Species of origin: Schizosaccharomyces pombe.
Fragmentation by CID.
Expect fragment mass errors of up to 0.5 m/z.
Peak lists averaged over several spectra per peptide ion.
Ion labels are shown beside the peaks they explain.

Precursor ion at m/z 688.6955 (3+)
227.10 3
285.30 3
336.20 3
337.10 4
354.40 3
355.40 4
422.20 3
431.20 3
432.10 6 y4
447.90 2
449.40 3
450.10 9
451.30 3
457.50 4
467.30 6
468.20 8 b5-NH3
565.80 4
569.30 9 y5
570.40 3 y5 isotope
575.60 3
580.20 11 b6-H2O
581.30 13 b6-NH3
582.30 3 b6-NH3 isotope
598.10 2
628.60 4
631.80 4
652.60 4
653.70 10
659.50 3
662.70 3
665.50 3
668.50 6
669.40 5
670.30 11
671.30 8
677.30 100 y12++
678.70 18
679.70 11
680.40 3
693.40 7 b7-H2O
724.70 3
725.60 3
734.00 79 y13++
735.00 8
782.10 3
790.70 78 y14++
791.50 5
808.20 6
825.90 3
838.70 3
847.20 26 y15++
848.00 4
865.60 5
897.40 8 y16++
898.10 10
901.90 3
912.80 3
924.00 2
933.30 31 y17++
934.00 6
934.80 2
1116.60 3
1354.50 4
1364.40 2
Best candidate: QAATLILPSQEETLHDAAR
Estimated confidence: 0.99
Next best: nothing close
Modified residues: none | Calculated monoisotopic mass: 2063.0647 Da | Explained intensity: 62% | Order taken from the database: Q1-A2, P8-L14, D16-R19